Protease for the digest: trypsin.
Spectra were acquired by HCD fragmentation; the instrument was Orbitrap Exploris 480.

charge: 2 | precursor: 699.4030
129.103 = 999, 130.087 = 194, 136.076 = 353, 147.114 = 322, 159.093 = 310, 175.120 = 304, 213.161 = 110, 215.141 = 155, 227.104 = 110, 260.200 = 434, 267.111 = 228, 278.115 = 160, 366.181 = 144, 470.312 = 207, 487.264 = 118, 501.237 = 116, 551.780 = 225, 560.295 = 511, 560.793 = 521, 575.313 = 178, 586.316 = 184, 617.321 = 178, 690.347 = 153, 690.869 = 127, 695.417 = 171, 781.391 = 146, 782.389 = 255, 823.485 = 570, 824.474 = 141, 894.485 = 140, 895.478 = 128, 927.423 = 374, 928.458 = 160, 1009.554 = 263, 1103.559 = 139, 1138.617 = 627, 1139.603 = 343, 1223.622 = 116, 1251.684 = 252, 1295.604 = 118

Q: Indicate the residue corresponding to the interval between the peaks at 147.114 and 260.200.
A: With a residue mass of 113.084, leucine or isoleucine (L/I) matches the gap of 113.086.

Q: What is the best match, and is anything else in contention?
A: RVLTPGAQWEIK, confident, 99%

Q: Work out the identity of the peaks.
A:
129.103	y1-18
1138.617	b10
823.485	b8
560.793	b10-18(2+)
260.200	y2
147.114	y1
159.093	W immonium
1009.554	b9
1251.684	b11
470.312	b4
130.087	y1-17
575.313	y4
695.417	b7

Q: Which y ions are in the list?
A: y1, y2 and y4.